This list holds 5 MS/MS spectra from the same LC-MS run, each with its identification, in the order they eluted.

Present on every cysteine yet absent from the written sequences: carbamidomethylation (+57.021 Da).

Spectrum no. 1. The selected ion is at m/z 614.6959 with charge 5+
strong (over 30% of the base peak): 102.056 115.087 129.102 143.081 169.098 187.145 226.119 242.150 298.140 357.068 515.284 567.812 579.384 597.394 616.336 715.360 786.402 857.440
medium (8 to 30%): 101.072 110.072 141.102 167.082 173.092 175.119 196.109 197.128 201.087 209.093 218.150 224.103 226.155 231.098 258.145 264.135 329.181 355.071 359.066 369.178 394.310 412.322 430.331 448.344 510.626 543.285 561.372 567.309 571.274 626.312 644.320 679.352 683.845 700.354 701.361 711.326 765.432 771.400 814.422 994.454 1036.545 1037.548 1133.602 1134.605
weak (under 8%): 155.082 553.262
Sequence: DKKAEGAATEEEGTPKESEPQAAAEPAEAK, probability 90%
Chemical formula: C127H205N35O53 | Backbone bonds with an ion: 9 of 29 | Species: Homo sapiens | Measured neutral mass: 3068.443 Da
Peaks accounted for: y5 (515.28), y1-H2O (129.10), b2-H2O (226.12), y7 (715.36), immonium E (102.06), y8 (786.40), y9 (857.44), internal AEP (298.14), internal PKESE (571.27), y2 (218.15), y6 (644.32), internal AAEP (369.18), b8 (771.40), immonium Q (101.07), b19++ (994.45), y6-H2O (626.31), b7 (700.35), y3-H2O (329.18), y5++ (258.15)

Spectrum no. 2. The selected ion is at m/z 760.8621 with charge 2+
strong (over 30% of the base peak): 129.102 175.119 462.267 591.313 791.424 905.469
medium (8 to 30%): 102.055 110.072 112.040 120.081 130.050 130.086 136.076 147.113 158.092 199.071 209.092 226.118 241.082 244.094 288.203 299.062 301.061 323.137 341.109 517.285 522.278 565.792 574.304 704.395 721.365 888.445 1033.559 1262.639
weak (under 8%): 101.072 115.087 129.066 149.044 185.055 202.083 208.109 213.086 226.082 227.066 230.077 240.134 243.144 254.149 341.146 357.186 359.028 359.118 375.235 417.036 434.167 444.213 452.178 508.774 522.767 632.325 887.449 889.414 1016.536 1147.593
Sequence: (carb)-SENNKNSLESSLR, probability 90%
Chemical formula: C59H101N21O26 | Backbone bonds with an ion: 10 of 12 | Species: Homo sapiens | Measured neutral mass: 1519.710 Da
Peaks accounted for: y8 (905.47), y7 (791.42), y4 (462.27), y1 (175.12), y5 (591.31), y9 (1033.56), y6 (704.40), immonium E (102.06), y8-NH3 (888.45), y10++ (574.30), y10-NH3++ (565.79), y1-NH3 (158.09), y9++ (517.29), y2 (288.20), internal EN (244.09), y3 (375.24), y9-NH3++ (508.77), internal NNK (357.19), internal NS (202.08), y9-NH3 (1016.54), internal EN-H2O (226.08), y10 (1147.59), internal NK (243.14), y8-H2O (887.45)

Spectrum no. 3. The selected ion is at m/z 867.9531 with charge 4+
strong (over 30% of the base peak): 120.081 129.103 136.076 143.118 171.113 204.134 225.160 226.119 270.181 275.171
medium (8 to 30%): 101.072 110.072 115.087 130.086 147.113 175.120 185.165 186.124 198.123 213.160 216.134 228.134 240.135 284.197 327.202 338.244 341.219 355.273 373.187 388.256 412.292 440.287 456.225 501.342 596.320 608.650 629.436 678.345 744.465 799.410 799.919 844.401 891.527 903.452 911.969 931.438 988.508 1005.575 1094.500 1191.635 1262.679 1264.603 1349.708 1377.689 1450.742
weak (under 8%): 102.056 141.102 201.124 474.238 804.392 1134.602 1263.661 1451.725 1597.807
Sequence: GLVLGIYSKEKEDDVPQFTSAGENFDKLLAGK, probability 99%
Chemical formula: C156H246N38O51 | Backbone bonds with an ion: 19 of 31 | Species: Homo sapiens | Measured neutral mass: 3467.783 Da
Peaks accounted for: a2 (143.12), b3 (270.18), internal PQ (226.12), b2 (171.11), y1-H2O (129.10), immonium F (120.08), immonium Y (136.08), y3 (275.17), y2 (204.13), y17++ (911.97), y11 (1191.64), internal PQF (373.19), internal LV-CO (185.17), y4 (388.26), y13 (1349.71), y1 (147.11), y6 (629.44), internal PQ-CO (198.12), b5 (440.29), y1-NH3 (130.09), y7 (744.47), internal LV (213.16), y5 (501.34), internal LGI (284.20), y9 (1005.58), immonium Q (101.07), y12 (1262.68), a5 (412.29), y14 (1450.74), y15++ (799.41), y8 (891.53), y11++ (596.32), internal KLL (355.27), internal SK (216.13), y2-H2O (186.12), y17-NH3++ (903.45), y10 (1134.60), internal PQFT (474.24), y15 (1597.81), immonium E (102.06)

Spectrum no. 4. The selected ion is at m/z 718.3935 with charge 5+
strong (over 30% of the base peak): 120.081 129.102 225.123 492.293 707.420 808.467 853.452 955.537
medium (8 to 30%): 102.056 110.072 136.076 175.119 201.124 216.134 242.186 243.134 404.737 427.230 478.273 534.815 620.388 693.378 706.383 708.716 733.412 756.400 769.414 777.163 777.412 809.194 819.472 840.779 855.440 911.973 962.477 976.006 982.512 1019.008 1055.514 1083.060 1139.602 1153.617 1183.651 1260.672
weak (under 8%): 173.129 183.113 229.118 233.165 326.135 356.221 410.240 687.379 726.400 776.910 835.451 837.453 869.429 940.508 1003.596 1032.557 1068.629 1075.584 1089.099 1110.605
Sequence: (ac)-SILKIHAREIFDSRGNPTVEVDLFTSKGLFR, probability 99%
Chemical formula: C162H259N45O47 | Backbone bonds with an ion: 15 of 30 | Species: Homo sapiens | Measured neutral mass: 3586.931 Da
Peaks accounted for: immonium F (120.08), y7 (808.47), y4 (492.29), y6 (707.42), b2-H2O (225.12), y8 (955.54), y5 (620.39), b22++ (1260.67), y1 (175.12), b22+++ (840.78), b20+++ (769.41), b2 (243.13), y7++ (404.74), b12++ (733.41), internal TV (201.12), y12++ (706.38), b20++ (1153.62), b18+++ (693.38), immonium H (110.07), y9++ (534.82), y8++ (478.27), a1 (102.06), y10 (1183.65), internal SK (216.13), internal LK (242.19), internal TV-CO (173.13), b16++ (940.51), y9 (1068.63), b3 (356.22), b19+++ (726.40), b19++ (1089.10), internal TV-H2O (183.11), internal VE (229.12)

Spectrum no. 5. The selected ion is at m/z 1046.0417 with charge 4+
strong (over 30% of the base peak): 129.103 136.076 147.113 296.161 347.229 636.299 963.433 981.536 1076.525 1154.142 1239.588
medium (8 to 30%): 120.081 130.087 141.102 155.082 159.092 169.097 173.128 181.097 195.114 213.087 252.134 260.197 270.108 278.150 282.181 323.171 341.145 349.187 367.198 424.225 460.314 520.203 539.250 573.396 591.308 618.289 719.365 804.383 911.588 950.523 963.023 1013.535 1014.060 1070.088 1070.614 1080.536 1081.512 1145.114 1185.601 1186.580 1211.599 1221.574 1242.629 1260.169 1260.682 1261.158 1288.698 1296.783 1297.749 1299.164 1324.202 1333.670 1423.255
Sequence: KSDLFQEDLYPPTAGPDPALTAEEWLGGRDAGPLLISLK, probability 99%
Chemical formula: C190H294N46O60 | Backbone bonds with an ion: 20 of 38 | Species: Homo sapiens | Measured neutral mass: 4180.138 Da
Peaks accounted for: immonium Y (136.08), b10 (1239.59), y22++ (1154.14), y3 (347.23), y29+++ (981.54), y1-H2O (129.10), b9 (1076.53), b8 (963.43), y1 (147.11), b5++ (296.16), internal PD (213.09), y4 (460.31), immonium F (120.08), internal PA (169.10), internal PPTA (367.20), y2 (260.20), y1-NH3 (130.09), a10 (1211.60), internal GPD (270.11), immonium W (159.09), y25++ (1288.70), internal PP (195.11), y18++ (963.02), internal GP (155.08), y13 (1296.78), b10-H2O (1221.57), y19++ (1013.54), internal PAL (282.18), b5 (591.31), internal PA-CO (141.10), y9 (911.59), y5 (573.40), y24++ (1260.17), b6 (719.37), y26++ (1324.20), internal FQED (520.20), y20++ (1070.09), y28++ (1423.26), internal AGPD (341.15), y22-H2O++ (1145.11)

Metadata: Taxon: Homo sapiens. Conditions of this sample: material: peripheral blood mononuclear cells; treatment: inflammatory stimulation; extract: cytoplasmic protein fraction; method: Q Exactive, shotgun LC-MS/MS. The digesting enzyme was trypsin. Fragmentation was done with HCD.